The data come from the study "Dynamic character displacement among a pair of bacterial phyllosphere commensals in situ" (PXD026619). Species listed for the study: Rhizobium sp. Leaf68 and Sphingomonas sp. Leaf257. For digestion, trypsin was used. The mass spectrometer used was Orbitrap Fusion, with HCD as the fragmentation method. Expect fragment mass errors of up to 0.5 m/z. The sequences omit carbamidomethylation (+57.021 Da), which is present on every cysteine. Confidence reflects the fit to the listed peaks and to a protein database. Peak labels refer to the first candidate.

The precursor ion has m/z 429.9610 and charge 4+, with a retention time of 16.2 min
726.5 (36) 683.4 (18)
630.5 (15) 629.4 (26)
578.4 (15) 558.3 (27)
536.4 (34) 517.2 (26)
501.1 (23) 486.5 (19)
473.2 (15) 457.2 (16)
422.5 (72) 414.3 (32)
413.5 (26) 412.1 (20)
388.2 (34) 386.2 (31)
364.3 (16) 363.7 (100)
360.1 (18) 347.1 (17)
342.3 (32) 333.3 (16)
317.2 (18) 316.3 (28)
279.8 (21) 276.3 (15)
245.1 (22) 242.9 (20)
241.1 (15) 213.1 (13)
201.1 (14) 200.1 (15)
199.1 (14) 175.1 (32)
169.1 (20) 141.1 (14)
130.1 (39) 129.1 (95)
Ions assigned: 175.1 [y1], 333.3 [y3], 558.3 [y5], 279.8 [y5 2+], 629.4 [y6], 726.5 [y7], 414.3 [y8 2+], 536.4 [y10 2+], 388.2 [b4], 517.2 [b5], 169.1 [b2-NH3]
Leading candidate: KGMAEEDETPAKPSAR (0.99)
Theoretical neutral mass: 1715.8148 Da | Precursor error: +0.0 ppm | Backbone bonds with an ion: 9 of 15 | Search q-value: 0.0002 | Precursor neutral mass: 1715.815 Da